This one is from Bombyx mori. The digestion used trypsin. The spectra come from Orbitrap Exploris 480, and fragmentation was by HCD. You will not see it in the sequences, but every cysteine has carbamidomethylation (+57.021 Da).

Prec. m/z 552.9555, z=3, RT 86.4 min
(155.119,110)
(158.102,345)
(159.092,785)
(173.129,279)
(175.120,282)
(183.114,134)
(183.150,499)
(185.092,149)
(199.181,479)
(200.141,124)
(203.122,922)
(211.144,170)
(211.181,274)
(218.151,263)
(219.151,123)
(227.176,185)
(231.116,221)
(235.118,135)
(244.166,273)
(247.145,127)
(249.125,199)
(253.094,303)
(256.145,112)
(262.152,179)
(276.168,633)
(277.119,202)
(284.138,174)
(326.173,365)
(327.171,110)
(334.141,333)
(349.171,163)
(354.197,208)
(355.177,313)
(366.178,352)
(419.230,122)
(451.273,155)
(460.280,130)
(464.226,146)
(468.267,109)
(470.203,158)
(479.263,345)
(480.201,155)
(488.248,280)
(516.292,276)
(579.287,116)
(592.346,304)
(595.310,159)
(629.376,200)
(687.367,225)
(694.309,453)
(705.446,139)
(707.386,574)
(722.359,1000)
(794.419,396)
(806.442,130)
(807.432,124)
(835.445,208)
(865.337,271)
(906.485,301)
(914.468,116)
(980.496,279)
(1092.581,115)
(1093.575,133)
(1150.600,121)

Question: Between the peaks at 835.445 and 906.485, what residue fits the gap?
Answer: The observed gap, 71.040, agrees with the residue mass of alanine (A), 71.037.

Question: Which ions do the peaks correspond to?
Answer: 175.120 = y(1) +R, 276.168 = y(2) +T, 488.248 = y(4) +PD, 722.359 = y(6) +PH, 835.445 = y(7) +L, 906.485 = y(8) +A, 595.310 = y(10)²⁺ +PW, 326.173 = internal PLD, 355.177 = internal PWA, 470.203 = internal DPWA, 159.092 = Imm-W

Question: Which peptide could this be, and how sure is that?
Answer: AAPLDPWALPHPDTR - 0.99

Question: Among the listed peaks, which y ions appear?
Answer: y1, y2, y4, y6, y7, y8 and y10.

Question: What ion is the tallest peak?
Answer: m/z 722.359 represents y(6), namely the last 6 residues (PHPDTR), charge 1+.